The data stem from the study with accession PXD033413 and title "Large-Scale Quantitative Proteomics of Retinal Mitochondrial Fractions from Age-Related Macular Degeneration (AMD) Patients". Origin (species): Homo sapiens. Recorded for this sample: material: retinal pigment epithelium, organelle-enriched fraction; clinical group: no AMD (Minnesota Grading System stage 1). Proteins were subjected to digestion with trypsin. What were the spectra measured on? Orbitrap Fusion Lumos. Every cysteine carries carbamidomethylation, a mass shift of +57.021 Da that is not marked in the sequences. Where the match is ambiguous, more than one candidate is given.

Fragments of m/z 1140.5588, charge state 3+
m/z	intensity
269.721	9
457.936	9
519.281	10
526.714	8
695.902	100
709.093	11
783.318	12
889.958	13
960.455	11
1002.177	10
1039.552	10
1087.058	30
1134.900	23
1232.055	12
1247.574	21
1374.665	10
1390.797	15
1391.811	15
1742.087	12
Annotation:
519.281  y9++
1390.797  y12+ +PKK
695.902  y12++
889.958  y16++
1087.058  y20++
1247.574  b11+
1134.900  parent-NH3+++
1391.811  y12+ M+1
Candidates, best first:
- AQTDKETSEEKPPAEGSEDPKKPPRPQEGTR (0.60)
- another sequence or form (0.40)
Neutral mass: 3418.655 Da